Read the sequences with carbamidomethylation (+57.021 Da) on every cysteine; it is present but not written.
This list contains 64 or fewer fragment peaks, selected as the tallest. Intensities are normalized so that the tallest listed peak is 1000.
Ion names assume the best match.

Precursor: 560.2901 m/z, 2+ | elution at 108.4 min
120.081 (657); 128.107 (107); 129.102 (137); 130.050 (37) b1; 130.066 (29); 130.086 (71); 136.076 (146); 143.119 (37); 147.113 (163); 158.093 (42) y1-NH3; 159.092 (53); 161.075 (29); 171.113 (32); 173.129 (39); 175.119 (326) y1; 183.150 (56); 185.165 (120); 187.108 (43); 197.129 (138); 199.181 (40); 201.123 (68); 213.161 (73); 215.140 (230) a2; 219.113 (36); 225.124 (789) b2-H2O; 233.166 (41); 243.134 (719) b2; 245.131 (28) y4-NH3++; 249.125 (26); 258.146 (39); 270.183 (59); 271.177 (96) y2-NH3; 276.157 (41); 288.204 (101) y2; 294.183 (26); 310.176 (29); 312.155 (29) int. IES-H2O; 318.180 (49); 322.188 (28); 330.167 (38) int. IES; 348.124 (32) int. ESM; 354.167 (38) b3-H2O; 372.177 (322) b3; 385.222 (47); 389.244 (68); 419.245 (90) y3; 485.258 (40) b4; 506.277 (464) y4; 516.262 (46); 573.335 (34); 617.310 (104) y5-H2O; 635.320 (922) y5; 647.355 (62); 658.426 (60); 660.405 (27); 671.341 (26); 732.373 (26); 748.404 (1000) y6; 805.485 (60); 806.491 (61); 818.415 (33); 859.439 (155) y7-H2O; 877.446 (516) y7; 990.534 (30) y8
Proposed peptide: (ac)-SLEIESMIR [0.99]
Theoretical neutral mass: 1118.5642 Da
Error: +1.3 ppm
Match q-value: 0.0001
Taxon: Bombyx mori
Measured neutral mass: 1118.566 Da
Order not fixed by the main ion series: none

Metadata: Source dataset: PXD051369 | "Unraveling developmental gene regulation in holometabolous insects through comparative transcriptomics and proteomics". Species: Bombyx mori. Conditions of this sample: material: whole animal; time: pupa, day 3 post-pupation; stage: pupa. Cleaved with trypsin. Peptides were fragmented with HCD and the spectra were recorded on Orbitrap Exploris 480.